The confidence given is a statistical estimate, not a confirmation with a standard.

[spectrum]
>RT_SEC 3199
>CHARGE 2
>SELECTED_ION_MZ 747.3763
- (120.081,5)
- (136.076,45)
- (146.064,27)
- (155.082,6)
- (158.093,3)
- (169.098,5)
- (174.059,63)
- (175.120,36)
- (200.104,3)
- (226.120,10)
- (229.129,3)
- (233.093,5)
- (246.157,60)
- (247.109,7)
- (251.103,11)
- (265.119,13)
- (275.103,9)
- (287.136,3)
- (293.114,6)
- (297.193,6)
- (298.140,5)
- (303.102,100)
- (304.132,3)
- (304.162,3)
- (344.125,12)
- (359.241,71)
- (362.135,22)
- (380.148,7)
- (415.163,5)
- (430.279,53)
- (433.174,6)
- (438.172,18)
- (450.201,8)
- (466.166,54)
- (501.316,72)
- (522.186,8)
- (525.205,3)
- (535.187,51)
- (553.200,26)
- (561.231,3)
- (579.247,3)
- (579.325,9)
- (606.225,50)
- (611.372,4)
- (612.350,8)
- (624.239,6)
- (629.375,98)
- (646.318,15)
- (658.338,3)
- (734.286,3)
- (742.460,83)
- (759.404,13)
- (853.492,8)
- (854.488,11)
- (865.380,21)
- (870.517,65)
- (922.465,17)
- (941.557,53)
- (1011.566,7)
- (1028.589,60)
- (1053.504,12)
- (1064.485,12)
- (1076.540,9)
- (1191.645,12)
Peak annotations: y1 +R at 175.120, y2 +A at 246.157, y3 +L at 359.241, y4 +A at 430.279, y5 +A at 501.316, y6 +Q at 629.375, y7 +L at 742.460, y8 +Q at 870.517, y9 +A at 941.557, y10 +S at 1028.589, y11 +Y at 1191.645, b1 +(+42.01)-M at 174.059, b2 +E at 303.102, b3 +Y at 466.166, b4 +S at 553.200, b5 +A at 624.239, b7 +QL at 865.380, b9 +QA at 1064.485, y1-17 at 158.093, y2-17 at 229.129, y6-17 at 612.350, y8-17 at 853.492, y10-17 at 1011.566, b4-18 at 535.187, b5-18 at 606.225, b6-18 at 734.286, a1 at 146.064, a2 at 275.103, a3 at 438.172, a4 at 525.205, AQ internal at 200.104, YS-18 internal at 233.093, YS internal at 251.103, EY-28 internal at 265.119, SAQ internal at 287.136, EY internal at 293.114, EYS-18 internal at 362.135, EYS internal at 380.148, YSAQ internal at 450.201, immonium Y at 136.076
Peptide call: (+42.01)-MEYSAQLQAALAR
Probability correct: 99%
Close rivals: -
Mods: acetylation on the N-terminus | Chemical formula: C64H104N18O21S | Calculated mass: 1492.7344 Da | Explained intensity: 87% | Cleavages seen: 12 of 12 | Organism: Homo sapiens | Precursor neutral mass: 1492.738 Da | Order not shown by the fragments: none

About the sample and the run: Sample species: Homo sapiens. Digestion protease: trypsin. The peptide ions were fragmented by HCD.